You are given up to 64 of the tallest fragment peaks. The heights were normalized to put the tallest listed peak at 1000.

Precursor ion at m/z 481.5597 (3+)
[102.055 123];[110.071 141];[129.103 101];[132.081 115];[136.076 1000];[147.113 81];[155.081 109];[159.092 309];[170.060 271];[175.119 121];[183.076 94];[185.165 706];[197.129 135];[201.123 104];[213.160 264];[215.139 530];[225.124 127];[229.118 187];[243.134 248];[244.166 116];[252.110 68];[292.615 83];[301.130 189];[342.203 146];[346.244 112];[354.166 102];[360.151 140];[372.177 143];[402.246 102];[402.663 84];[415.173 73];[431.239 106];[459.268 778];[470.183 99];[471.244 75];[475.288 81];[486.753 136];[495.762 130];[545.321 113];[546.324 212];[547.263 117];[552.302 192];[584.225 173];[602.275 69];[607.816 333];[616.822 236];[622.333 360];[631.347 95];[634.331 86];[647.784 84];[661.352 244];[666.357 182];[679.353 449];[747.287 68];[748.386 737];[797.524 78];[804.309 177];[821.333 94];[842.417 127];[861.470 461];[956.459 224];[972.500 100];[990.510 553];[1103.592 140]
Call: WYHNYGYGNLR
Chance of being right: 99%
Calculated monoisotopic mass: 1441.6527 Da
Intensity explained: 35%
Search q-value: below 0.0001
Taxon: Cellulophaga lytica
Precursor neutral mass: 1441.657 Da
Order not shown by the fragments: W1-Y2, N9-L10
Identified fragments:
[102.055 123] = unassigned;[110.071 141] = H immonium;[129.103 101] = unassigned;[132.081 115] = unassigned;[136.076 1000] = Y immonium;[147.113 81] = unassigned;[155.081 109] = unassigned;[159.092 309] = W immonium;[170.060 271] = unassigned;[175.119 121] = y1;[183.076 94] = unassigned;[185.165 706] = unassigned;[197.129 135] = unassigned;[201.123 104] = unassigned;[213.160 264] = unassigned;[215.139 530] = unassigned;[225.124 127] = unassigned;[229.118 187] = unassigned;[243.134 248] = unassigned;[244.166 116] = unassigned;[252.110 68] = unassigned;[292.615 83] = b4-NH3 2+;[301.130 189] = b4 2+;[342.203 146] = unassigned;[346.244 112] = unassigned;[354.166 102] = unassigned;[360.151 140] = unassigned;[372.177 143] = unassigned;[402.246 102] = y3;[402.663 84] = b6-NH3 2+;[415.173 73] = int(YHN);[431.239 106] = unassigned;[459.268 778] = y4;[470.183 99] = unassigned;[471.244 75] = unassigned;[475.288 81] = unassigned;[486.753 136] = unassigned;[495.762 130] = unassigned;[545.321 113] = unassigned;[546.324 212] = unassigned;[547.263 117] = y9 2+;[552.302 192] = unassigned;[584.225 173] = b4-NH3;[602.275 69] = unassigned;[607.816 333] = unassigned;[616.822 236] = unassigned;[622.333 360] = y5;[631.347 95] = unassigned;[634.331 86] = unassigned;[647.784 84] = unassigned;[661.352 244] = unassigned;[666.357 182] = unassigned;[679.353 449] = y6;[747.287 68] = b5-NH3;[748.386 737] = unassigned;[797.524 78] = unassigned;[804.309 177] = b6-NH3;[821.333 94] = b6;[842.417 127] = y7;[861.470 461] = unassigned;[956.459 224] = y8;[972.500 100] = unassigned;[990.510 553] = unassigned;[1103.592 140] = unassigned

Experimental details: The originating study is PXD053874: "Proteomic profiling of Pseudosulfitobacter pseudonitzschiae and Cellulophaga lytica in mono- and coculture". Species listed for the study: Cellulophaga lytica and Pseudosulfitobacter pseudonitzschiae. Sample conditions: material: cells from agar colonies; medium: RMAR agar (1.2% agar). Protein cleavage by trypsin. Data were collected with HCD fragmentation on Orbitrap Exploris 480.